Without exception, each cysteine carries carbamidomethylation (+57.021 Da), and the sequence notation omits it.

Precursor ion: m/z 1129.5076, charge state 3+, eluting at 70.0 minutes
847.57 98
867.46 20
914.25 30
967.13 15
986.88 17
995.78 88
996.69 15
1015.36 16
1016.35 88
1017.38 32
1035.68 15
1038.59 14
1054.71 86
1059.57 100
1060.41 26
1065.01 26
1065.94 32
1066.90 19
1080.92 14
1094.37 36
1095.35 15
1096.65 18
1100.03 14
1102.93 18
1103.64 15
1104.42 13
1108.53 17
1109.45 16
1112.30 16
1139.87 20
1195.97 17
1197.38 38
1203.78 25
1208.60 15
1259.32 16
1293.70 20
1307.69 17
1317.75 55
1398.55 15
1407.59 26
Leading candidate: ESESCDCLQGFQIVHSLGGGTGSGM(ox)GTLLMNK (speculative); or ESESCDCLQGFQIVHSLGGGTGSGMGTLLM(ox)NK (speculative)
The peaks do not settle the modification site.
Precursor neutral mass: 3385.501 Da
Peaks accounted for for the leading candidate: 867.46 (y18²⁺) | 1139.87 (y23²⁺) | 1203.78 (y24²⁺ +Q) | 995.78 (b17²⁺) | 1208.60 (y12-NH3)

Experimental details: Digested with trypsin. Peptides were fragmented with CID. Expect fragment mass errors of up to 0.5 m/z.